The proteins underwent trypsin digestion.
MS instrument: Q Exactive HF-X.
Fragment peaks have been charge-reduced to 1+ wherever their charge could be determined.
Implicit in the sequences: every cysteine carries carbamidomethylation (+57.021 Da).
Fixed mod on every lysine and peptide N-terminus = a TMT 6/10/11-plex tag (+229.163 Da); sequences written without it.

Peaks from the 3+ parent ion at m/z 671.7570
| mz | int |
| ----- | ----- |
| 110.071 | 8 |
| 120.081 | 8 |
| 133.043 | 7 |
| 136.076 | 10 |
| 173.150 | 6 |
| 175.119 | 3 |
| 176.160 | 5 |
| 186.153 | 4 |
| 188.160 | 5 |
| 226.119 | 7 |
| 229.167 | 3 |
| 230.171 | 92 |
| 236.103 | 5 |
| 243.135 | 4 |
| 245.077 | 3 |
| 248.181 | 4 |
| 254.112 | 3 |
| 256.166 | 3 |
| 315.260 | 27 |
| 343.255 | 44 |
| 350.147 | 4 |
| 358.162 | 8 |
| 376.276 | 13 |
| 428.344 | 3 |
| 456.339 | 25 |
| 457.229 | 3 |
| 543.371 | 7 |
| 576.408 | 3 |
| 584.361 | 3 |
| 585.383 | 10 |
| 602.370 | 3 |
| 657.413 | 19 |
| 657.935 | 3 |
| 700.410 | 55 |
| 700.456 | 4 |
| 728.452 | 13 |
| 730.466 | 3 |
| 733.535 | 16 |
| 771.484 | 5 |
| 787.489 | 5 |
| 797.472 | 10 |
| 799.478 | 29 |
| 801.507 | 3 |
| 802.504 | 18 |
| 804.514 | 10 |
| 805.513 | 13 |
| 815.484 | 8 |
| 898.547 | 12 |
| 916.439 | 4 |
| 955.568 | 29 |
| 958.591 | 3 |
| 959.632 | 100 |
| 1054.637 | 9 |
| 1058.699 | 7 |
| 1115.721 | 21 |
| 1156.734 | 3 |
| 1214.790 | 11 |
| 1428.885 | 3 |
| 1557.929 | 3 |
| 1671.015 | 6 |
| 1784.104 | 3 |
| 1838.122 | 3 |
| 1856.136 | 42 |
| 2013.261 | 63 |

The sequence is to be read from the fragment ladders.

From precursor m/z 671.7570 and charge 3+, the neutral mass comes to 2012.249 Da.

Here is the y series, read from the C-terminus and starting from water plus a proton (19.018):
y1 376.276: +357.258 = K(+229.16)
y2 733.535: +357.259 = K(+229.16)
y4 959.632: +226.097 = a mass that would fit E + P
y5 1058.699: +99.067 = V
y6 1115.721: +57.022 = G
y7 1214.790: +99.069 = V
y9 1428.885: +214.095 = a mass that would fit D + V
y10 1557.929: +129.044 = E
y11 1671.015: +113.086 = L/I
Between the last y ion and the whole peptide (MH+): 342.24 = L/I with the terminal +229.16

b ions read from the N-terminal end; the starting point is a proton (1.007):
b1 343.255: +342.248 = L/I with the terminal +229.16
b2 456.339: +113.084 = L/I
b3 585.383: +129.044 = E
b4 700.410: +115.027 = D
b5 799.478: +99.068 = V
b6 898.547: +99.069 = V
b7 955.568: +57.021 = G
b8 1054.637: +99.069 = V

These singly charged ions give only part of the sequence: LLEDVVGV[226.097 Da]KK. I and L are not distinguished.

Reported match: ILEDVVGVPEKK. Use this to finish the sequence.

- PE: calculated 226.095, observed 226.097
The peptide's calculated mass is 2012.249 Da.

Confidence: secure
Matched peaks: cleaved tag = 230.17; int LE = 243.14; int ED = 245.08; int VVG = 256.17; a1+ = 315.26; b1+ = 343.26; int LED = 358.16; y1+ = 376.28; a2+ = 428.34; b2+ = 456.34; int LEDV = 457.23; int PEK = 584.36; b3+ = 585.38; b4+ = 700.41; y2+ = 733.54; a5+ = 771.48; b5+ = 799.48; b6+ = 898.55; b7+ = 955.57; y4+ = 959.63; b8+ = 1054.64; y5+ = 1058.70; y6+ = 1115.72; y7+ = 1214.79; y9+ = 1428.89; y10+ = 1557.93; y11+ = 1671.02; precursor+ = 2013.26